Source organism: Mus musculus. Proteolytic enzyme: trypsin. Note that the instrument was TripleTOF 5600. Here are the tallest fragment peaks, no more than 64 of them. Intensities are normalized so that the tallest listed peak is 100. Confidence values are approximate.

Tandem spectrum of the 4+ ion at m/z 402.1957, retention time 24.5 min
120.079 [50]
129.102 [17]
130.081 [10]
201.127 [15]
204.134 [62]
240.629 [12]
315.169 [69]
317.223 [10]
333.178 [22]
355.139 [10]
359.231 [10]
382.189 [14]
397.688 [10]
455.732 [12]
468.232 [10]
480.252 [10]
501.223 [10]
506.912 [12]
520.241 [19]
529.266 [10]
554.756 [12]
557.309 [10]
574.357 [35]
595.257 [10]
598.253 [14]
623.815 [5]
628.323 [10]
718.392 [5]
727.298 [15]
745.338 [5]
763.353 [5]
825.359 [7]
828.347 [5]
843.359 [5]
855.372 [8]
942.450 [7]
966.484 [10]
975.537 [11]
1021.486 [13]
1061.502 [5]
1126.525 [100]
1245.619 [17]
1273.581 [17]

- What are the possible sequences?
  SPSKEPHFTDFEGK
Confidence: 99%

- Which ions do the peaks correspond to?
  b10 (1126.53); y3-H2O (315.17); y2 (204.13); imm(F) (120.08); y3 (333.18); y1-H2O (129.10); b11 (1273.58); b7++ (382.19); y4++ (240.63); b8++ (455.73); y13+++ (506.91); b10-H2O++ (554.76); y4 (480.25); precursor-H2O++++ (397.69); b5 (529.27); y10-NH3++ (595.26); internal PHFTDF (745.34)

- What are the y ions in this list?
  y2, y3, y4 and y13.

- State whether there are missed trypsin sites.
  Missed after K4; count 1.